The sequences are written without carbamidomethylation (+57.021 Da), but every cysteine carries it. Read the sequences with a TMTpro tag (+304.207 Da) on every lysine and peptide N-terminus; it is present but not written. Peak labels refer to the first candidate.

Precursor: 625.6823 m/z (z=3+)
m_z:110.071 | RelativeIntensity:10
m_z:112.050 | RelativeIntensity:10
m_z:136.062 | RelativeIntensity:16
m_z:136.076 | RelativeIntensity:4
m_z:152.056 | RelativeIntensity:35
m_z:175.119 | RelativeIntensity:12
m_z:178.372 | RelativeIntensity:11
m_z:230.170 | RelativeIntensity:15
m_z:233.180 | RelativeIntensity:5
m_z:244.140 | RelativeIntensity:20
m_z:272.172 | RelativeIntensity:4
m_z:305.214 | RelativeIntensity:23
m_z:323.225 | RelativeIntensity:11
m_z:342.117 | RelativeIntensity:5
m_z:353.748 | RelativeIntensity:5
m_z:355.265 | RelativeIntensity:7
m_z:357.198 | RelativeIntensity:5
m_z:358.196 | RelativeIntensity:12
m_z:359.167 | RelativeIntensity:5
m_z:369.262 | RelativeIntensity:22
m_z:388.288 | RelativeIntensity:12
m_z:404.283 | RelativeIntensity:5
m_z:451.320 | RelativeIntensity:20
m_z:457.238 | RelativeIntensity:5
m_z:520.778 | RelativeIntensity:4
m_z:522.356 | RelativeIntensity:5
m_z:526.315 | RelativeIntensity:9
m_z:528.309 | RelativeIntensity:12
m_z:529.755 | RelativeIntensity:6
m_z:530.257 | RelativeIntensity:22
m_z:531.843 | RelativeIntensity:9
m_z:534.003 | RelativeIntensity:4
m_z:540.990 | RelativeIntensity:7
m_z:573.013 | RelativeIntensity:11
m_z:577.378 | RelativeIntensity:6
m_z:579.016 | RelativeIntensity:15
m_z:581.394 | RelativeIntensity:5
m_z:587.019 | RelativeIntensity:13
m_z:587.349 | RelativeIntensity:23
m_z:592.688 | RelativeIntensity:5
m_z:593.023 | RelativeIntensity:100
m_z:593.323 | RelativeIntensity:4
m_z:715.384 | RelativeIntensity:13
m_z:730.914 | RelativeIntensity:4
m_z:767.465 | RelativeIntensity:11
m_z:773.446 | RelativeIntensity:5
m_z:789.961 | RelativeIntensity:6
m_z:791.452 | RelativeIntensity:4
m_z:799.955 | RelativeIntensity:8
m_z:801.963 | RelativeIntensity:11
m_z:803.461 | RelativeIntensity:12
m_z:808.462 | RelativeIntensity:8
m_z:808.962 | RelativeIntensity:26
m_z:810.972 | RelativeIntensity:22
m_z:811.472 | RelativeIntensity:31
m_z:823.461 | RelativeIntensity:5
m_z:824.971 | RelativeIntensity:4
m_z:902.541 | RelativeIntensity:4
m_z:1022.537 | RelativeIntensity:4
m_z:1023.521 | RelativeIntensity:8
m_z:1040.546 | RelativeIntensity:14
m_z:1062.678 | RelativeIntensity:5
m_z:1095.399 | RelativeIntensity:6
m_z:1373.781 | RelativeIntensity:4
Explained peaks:
175.119	y1
244.140	y2-H3PO4
305.214	intact tag
342.117	y2
358.196	y6-H3PO4(2+)
359.167	y3-H3PO4
369.262	b1(2+)
520.778	y9-H3PO4(2+)
531.843	b4(2+)
593.023	parent-H3PO4(3+)
715.384	y6-H3PO4
767.465	b8(2+)
1040.546	y9-H3PO4
1062.678	b4
Candidates:
- KPIDSLRDS[+79.9663]R, probability 99%
PTMs: phosphorylation on S9; Formula: C65[13C]14H138N19[15N]4O26P; Calculated monoisotopic mass: 1874.0272 Da; Bond coverage: 4 of 9; Protein: Serine/arginine repetitive matrix protein 2 (Srrm2, Q8BTI8); Protein positions: 2634-2643; Precursor neutral mass: 1874.025 Da; Order not shown by the fragments: P2-D4, S5-D8

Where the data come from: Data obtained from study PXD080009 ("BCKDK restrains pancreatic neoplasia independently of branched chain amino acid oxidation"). Origin (species): Mus musculus. Mouse pancreas tissue from a KRAS G12D PanIN model was analysed to study the role of BCKDK and BCKDH complex loss in pancreatic neoplasia. Phosphopeptides were enriched and quantified with TMT 16-plex labelling. Proteins were cut into peptides with trypsin. Instrument: Orbitrap Fusion Lumos (fragmentation by HCD).